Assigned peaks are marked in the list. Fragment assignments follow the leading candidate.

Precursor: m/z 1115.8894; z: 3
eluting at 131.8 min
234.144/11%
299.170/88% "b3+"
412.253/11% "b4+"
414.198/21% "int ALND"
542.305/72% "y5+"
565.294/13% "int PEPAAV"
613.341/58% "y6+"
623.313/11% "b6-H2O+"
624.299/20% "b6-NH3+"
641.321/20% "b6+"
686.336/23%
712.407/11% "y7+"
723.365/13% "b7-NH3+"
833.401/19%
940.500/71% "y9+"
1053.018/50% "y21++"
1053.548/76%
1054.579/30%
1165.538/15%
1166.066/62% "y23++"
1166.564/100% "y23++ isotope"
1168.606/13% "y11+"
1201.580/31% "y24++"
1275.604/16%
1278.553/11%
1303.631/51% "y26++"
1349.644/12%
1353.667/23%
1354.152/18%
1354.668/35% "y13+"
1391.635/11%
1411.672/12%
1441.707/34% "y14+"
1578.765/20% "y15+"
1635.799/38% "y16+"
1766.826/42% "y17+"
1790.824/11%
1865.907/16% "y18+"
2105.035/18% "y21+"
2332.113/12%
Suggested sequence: VQALNDVGFAPEPAAVMGHSGEDLPMVAPGNVR (strong)
Modified residues: none | Molecular formula: C145H229N41O46S2 | Mass error: +5.4 ppm | Share of listed intensity explained: 75% | Bond coverage: 18 of 32 | Protein match: Neuronal cell adhesion molecule (Nrcam, Q810U4) | Position in protein: 815-847 | Precursor neutral mass: 3344.646 Da

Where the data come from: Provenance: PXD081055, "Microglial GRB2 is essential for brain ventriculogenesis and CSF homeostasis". The analysed material came from Mus musculus. Sample conditions: material: whole brain; genotype: wild type (Grb2 fl/fl control). Digest: trypsin. Instrument: Q Exactive Plus; fragmentation: HCD.